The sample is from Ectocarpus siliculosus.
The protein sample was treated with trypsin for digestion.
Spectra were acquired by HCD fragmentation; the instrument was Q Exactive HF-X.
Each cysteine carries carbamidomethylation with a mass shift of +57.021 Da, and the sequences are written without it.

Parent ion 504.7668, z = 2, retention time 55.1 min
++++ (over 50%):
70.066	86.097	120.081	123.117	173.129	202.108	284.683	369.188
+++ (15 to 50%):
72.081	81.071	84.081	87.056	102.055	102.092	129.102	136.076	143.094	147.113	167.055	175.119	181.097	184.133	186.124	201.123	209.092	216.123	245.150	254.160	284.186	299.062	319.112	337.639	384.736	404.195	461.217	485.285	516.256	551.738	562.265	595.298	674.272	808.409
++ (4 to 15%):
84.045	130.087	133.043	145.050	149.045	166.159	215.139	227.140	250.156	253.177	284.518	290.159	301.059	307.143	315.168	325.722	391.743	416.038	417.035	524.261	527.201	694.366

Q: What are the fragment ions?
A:
| m/z | ion |
|---|---|
| 175.119 | y1 |
| 524.261 | y3 |
| 595.298 | y4 |
| 694.366 | y5 |
| 808.409 | y6 |
| 201.123 | b2 |
| 315.168 | b3 |
| 173.129 | a2 |
| 72.081 | immonium V |
| 86.097 | immonium L/I |
| 87.056 | immonium N |
| 136.076 | immonium Y |

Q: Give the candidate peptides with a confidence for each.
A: SLNVAWYR (0.99)

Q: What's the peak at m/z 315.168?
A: m/z 315.168 is labelled b3, which refers to the first 3 residues (SLN), charge 1+.

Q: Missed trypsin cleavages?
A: Missed cleavages: none.

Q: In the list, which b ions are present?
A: b2 and b3.